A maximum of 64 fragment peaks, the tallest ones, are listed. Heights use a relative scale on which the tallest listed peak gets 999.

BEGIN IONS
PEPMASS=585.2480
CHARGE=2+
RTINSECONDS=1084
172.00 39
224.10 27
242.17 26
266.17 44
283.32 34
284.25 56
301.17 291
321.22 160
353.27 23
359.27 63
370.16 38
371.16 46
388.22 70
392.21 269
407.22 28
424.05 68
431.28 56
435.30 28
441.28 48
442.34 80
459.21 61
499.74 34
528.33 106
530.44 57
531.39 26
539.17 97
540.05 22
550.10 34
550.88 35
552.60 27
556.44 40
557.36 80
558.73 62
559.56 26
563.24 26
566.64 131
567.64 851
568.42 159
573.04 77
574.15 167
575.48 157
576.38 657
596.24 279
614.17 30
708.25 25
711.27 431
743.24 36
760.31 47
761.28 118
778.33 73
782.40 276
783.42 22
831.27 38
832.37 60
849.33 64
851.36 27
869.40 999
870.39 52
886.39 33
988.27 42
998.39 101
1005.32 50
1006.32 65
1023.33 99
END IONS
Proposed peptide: NGESADGFAC[Propionamide]K
Match probability: 90%
Next best: none
Mods: propionamide on C10
Elemental formula: C47H72N14O19S
Theoretical neutral mass: 1168.4819 Da
Error: -0.4 ppm
Measured neutral mass: 1168.481 Da
Order taken from the database: none
Peak assignments:
| m/z | ion |
|---|---|
| 172.00 | b_2 |
| 301.17 | b_3 |
| 321.22 | y_2 |
| 370.16 | b_4-H2O |
| 371.16 | b_4-NH3 |
| 388.22 | b_4 |
| 392.21 | y_3 |
| 435.30 | y_8^2 |
| 441.28 | b_5-H2O |
| 459.21 | b_5 |
| 499.74 | y_9^2 |
| 528.33 | y_10^2 |
| 539.17 | y_4 |
| 540.05 | y_4 iso1 |
| 574.15 | b_6 |
| 576.38 | prec-H2O^2 |
| 596.24 | y_5 |
| 614.17 | b_7-NH3 |
| 711.27 | y_6 |
| 760.31 | b_8-H2O |
| 761.28 | b_8-NH3 |
| 778.33 | b_8 |
| 782.40 | y_7 |
| 783.42 | y_7 iso1 |
| 831.27 | b_9-H2O |
| 832.37 | b_9-NH3 |
| 849.33 | b_9 |
| 851.36 | y_8-H2O |
| 869.40 | y_8 |
| 870.39 | y_8 iso1 |
| 998.39 | y_9 |
| 1005.32 | b_10-H2O |
| 1006.32 | b_10-NH3 |
| 1023.33 | b_10 |

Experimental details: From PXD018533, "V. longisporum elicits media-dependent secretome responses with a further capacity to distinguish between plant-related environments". Sample origin: Verticillium longisporum. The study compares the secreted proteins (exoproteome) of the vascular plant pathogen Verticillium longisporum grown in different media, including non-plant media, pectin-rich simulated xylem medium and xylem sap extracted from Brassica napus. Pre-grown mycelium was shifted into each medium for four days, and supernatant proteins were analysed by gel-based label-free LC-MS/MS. Conditions of this sample: strain: Vl43; material: culture supernatant (exoproteome); medium: simulated xylem medium; time: 4 days in test medium after 4 days pre-culture. For digestion, trypsin was used. The spectra come from LTQ Orbitrap Velos, and fragmentation was by CID. Fragment tolerance: 0.5 m/z.